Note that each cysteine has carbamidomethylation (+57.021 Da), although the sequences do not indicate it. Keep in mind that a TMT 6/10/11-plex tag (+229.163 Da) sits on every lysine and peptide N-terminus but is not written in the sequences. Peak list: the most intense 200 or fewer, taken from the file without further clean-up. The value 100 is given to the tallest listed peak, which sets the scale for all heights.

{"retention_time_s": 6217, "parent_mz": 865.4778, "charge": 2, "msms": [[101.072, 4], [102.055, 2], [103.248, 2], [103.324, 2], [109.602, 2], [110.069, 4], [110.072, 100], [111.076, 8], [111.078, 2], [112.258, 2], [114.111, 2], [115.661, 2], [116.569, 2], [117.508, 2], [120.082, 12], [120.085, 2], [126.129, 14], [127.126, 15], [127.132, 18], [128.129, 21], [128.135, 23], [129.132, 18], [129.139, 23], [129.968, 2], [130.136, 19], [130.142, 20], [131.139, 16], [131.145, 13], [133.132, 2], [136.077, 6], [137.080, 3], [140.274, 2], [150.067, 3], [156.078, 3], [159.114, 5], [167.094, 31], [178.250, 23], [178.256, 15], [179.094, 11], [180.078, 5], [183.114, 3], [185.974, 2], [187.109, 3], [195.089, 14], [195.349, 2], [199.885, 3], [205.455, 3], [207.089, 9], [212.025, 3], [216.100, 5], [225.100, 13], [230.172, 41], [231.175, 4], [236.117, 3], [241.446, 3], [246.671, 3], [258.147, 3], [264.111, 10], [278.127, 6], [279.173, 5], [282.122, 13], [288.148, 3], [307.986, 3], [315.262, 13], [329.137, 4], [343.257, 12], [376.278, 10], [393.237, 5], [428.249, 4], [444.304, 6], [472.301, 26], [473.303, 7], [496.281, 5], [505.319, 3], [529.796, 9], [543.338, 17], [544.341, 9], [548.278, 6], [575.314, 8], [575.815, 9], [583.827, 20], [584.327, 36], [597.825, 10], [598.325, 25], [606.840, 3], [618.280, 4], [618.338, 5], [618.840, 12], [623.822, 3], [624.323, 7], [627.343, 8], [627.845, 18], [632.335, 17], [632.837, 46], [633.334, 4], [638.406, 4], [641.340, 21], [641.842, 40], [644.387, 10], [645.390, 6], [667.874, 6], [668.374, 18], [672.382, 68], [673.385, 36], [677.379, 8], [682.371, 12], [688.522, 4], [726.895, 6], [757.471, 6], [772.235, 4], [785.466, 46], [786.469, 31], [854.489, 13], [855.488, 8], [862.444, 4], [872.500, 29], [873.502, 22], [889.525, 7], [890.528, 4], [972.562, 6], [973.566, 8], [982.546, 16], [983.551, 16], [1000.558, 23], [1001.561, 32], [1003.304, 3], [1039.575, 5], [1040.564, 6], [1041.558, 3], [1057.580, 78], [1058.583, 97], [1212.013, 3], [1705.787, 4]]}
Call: IEAELSQGHSVAFL
How sure: 0.99
Modified residues: only the fixed ones; Chemical formula: C75[13C]4H125N18[15N]O24; Mass error: +9.3 ppm; Share of listed intensity explained: 67%; Backbone bonds with an ion: 11 of 13; Protein's organism: Desulfitobacterium hafniense; Observed mass: 1728.941 Da; Residues whose order the peaks leave open: V11-A12, F13-L14
Peak identities: 101.07 is Imm-Q, 102.06 is Imm-E, 110.07 is Imm-H, 111.08 is Imm-H M+1, 120.08 is Imm-F, 126.13 is reporter ion, 127.13 is reporter ion, 127.13 is reporter ion, 128.13 is reporter ion, 128.14 is reporter ion, 129.13 is reporter ion, 129.14 is reporter ion, 130.14 is reporter ion, 130.14 is reporter ion, 131.14 is reporter ion, 131.15 is reporter ion, 159.11 is int SV-CO, 167.09 is int GH-CO, 187.11 is int SV, 195.09 is int GH, 207.09 is int HS-H2O, 216.10 is int SQ, 225.10 is int HS, 230.17 is intact tag, 231.18 is intact tag M+1, 258.15 is int SVA, 264.11 is int GHS-H2O, 279.17 is y2+, 282.12 is int GHS, 315.26 is a1+, 343.26 is b1+, 444.30 is a2+, 472.30 is b2+, 473.30 is b2+ M+1, 543.34 is b3+, 544.34 is b3+ M+1, 597.83 is b9++, 632.34 is b10-H2O++, 641.34 is b10++, 644.39 is a4+, 645.39 is a4+ M+1, 672.38 is b4+, 673.39 is b4+ M+1, 757.47 is a5+, 785.47 is b5+, 786.47 is b5+ M+1, 854.49 is b6-H2O+, 855.49 is b6-H2O+ M+1, 872.50 is b6+, 873.50 is b6+ M+1, 972.56 is a7+, 982.55 is b7-H2O+, 983.55 is b7-H2O+ M+1, 1000.56 is b7+, 1039.58 is b8-H2O+, 1040.56 is b8-NH3+, 1057.58 is b8+, 1058.58 is b8+ M+1

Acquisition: Taxon: Desulfitobacterium hafniense DCB-2. Protease for the digest: trypsin. How were the spectra acquired? On Orbitrap Fusion Lumos, using HCD.